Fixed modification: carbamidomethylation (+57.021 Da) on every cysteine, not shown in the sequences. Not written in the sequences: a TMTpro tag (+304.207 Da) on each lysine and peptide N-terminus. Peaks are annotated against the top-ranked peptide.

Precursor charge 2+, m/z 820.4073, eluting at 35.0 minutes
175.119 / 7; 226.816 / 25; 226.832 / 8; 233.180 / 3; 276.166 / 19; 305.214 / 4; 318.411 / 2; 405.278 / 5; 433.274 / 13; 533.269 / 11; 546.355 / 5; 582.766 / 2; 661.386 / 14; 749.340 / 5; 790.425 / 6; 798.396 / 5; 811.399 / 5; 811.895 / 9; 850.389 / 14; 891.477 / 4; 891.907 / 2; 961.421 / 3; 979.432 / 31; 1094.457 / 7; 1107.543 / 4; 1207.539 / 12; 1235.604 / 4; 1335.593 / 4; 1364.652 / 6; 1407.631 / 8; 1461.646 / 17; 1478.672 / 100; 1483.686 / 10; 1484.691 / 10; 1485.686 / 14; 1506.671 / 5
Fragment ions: 175.119 y1, 276.166 y2, 305.214 cleaved tag, 405.278 a1, 433.274 b1, 533.269 y4, 546.355 b2, 661.386 b3, 749.340 y6, 790.425 b4, 811.399 parent-18^2+, 811.895 parent-17^2+, 850.389 y7, 891.477 b5, 961.421 y8-18, 979.432 y8, 1094.457 y9, 1107.543 b7, 1207.539 y10, 1235.604 b8, 1364.652 b9
Sequence: QLDETSQ[Deamidated]QETR
Confidence: probable
Modifications: deamidation on Q7 | Theoretical neutral mass: 1638.8021 Da | Intensity explained: 46% | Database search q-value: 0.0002 | Precursor neutral mass: 1638.800 Da | Order not shown by the fragments: S6-Q7

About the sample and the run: Protein cleavage by trypsin. The spectra were recorded on Orbitrap Fusion Lumos.